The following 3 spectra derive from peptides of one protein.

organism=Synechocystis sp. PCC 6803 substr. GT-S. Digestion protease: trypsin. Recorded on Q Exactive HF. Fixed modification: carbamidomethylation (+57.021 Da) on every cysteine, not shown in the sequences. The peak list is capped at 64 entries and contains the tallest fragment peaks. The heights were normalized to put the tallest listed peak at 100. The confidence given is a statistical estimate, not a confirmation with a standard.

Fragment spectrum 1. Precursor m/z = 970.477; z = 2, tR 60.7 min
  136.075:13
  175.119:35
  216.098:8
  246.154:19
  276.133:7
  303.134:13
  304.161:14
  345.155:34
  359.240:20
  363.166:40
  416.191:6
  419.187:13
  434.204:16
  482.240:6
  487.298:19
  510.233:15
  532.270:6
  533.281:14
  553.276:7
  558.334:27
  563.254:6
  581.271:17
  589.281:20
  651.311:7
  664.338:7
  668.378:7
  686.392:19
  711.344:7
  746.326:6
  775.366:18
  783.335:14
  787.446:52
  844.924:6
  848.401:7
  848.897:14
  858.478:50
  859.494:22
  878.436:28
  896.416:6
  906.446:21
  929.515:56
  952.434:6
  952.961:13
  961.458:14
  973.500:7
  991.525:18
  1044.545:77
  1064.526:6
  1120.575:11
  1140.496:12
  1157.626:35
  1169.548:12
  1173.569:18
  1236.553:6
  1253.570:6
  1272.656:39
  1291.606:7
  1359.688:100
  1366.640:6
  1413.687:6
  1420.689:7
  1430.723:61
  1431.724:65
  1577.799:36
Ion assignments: 175.119 y1 +R, 246.154 y2 +A, 359.240 y3 +L, 487.298 y4 +Q, 558.334 y5 +A, 686.392 y6 +Q, 787.446 y7 +T, 858.478 y8 +A, 929.515 y9 +A, 1044.545 y10 +D, 1157.626 y11 +L, 1272.656 y12 +D, 1359.688 y13 +S, 1430.723 y14 +A, 1577.799 y15 +F, 363.166 b3 +FSQ, 510.233 b4 +F, 581.271 b5 +A, 783.335 b7 +SD, 896.416 b8 +L, 1413.687 y14-NH3, 844.924 y16-NH3 2+, 345.155 b3-H2O, 1236.553 b12-H2O, 482.240 a4, 553.276 a5, 216.098 internal SQ, 276.133 internal QF, 434.204 internal SQFA, 1431.724 y14 iso1
Interpretation: FSQFASDLDAATQAQLAR
Certainty: secure, 99%

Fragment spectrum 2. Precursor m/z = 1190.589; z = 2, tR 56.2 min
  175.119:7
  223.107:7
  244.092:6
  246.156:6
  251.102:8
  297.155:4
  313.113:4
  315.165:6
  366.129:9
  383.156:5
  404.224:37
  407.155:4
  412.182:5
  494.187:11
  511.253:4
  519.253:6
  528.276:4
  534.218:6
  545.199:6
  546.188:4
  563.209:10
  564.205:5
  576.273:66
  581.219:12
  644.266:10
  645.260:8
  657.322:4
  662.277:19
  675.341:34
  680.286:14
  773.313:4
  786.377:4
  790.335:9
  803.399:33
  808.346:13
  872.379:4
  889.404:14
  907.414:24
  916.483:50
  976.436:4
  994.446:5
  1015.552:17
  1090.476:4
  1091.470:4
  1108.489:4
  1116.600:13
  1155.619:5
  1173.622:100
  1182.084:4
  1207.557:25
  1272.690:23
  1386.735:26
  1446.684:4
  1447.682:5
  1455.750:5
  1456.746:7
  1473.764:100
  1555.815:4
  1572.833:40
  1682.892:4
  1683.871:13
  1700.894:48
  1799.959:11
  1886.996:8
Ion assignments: 175.119 y1 +R, 246.156 y2 +A, 404.224 y4 +GT, 519.253 y5 +D, 576.273 y6 +G, 675.341 y7 +V, 803.399 y8 +Q, 916.483 y9 +L, 1015.552 y10 +V, 1116.600 y11 +T, 1173.622 y12 +G, 1272.690 y13 +V, 1386.735 y14 +N, 1473.764 y15 +S, 1572.833 y16 +V, 1700.894 y17 +Q, 1799.959 y18 +V, 1886.996 y19 +S, 251.102 b2 +SY, 366.129 b3 +D, 494.187 b4 +Q, 581.219 b5 +S, 680.286 b6 +V, 808.346 b7 +Q, 907.414 b8 +V, 994.446 b9 +S, 1108.489 b10 +N, 1207.557 b11 +V, 786.377 y8-NH3, 1155.619 y12-H2O, 1455.750 y15-H2O, 1456.746 y15-NH3, 1555.815 y16-NH3, 1682.892 y17-H2O, 1683.871 y17-NH3, 563.209 b5-H2O, 662.277 b6-H2O, 790.335 b7-H2O, 889.404 b8-H2O, 976.436 b9-H2O, 1090.476 b10-H2O, 1091.470 b10-NH3, 1446.684 b14-H2O, 223.107 a2, 1182.084 precursor-NH3 2+, 244.092 internal DQ, 297.155 internal QSV-H2O, 315.165 internal QSV, 407.155 internal YDQ, 1447.682 b14-H2O iso1
Interpretation: SYDQSVQVSNVGTVLQVGDGTAR
Certainty: secure, 99%

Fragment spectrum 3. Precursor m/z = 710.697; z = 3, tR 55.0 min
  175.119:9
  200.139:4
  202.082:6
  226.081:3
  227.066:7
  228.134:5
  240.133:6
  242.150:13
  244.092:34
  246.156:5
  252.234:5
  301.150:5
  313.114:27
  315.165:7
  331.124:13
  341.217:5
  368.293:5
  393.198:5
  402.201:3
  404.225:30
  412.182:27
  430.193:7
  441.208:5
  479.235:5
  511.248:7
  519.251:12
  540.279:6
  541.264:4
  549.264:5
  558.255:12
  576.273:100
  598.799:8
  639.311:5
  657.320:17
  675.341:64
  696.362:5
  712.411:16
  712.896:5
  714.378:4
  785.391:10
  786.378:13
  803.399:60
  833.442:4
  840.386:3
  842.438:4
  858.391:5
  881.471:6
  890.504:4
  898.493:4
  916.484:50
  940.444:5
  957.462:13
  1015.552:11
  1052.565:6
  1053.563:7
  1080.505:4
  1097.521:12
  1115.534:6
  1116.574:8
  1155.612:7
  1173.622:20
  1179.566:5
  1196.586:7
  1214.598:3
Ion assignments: 175.119 y1 +R, 246.156 y2 +A, 404.225 y4 +GT, 519.251 y5 +D, 576.273 y6 +G, 675.341 y7 +V, 803.399 y8 +Q, 402.201 y8 2+, 916.484 y9 +L, 1015.552 y10 +V, 1173.622 y12 +GT, 244.092 b2 +DQ, 331.124 b3 +S, 430.193 b4 +V, 558.255 b5 +Q, 657.320 b6 +V, 858.391 b8 +SN, 957.462 b9 +V, 1115.534 b11 +GT, 1214.598 b12 +V, 785.391 y8-H2O, 786.378 y8-NH3, 393.198 y8-H2O 2+, 1155.612 y12-H2O, 842.438 y17-NH3 2+, 226.081 b2-H2O, 227.066 b2-NH3, 313.114 b3-H2O, 412.182 b4-H2O, 639.311 b6-H2O, 840.386 b8-H2O, 940.444 b9-NH3, 1097.521 b11-H2O, 1196.586 b12-H2O, 200.139 internal VQ-CO, 202.082 internal SN, 228.134 internal VQ, 242.150 internal LQ, 301.150 internal VSN, 315.165 internal QSV, 341.217 internal VLQ
Interpretation: DQSVQVSNVGTVLQVGDGTAR
Certainty: secure, 99%

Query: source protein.
ATP synthase subunit alpha (atpA, P27179).

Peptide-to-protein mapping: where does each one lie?
SYDQSVQVSNVGTVLQVGDGTAR (19-41), DQSVQVSNVGTVLQVGDGTAR (21-41), FSQFASDLDAATQAQLAR (396-413).

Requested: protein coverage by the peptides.
41 of 503 residues covered (8%).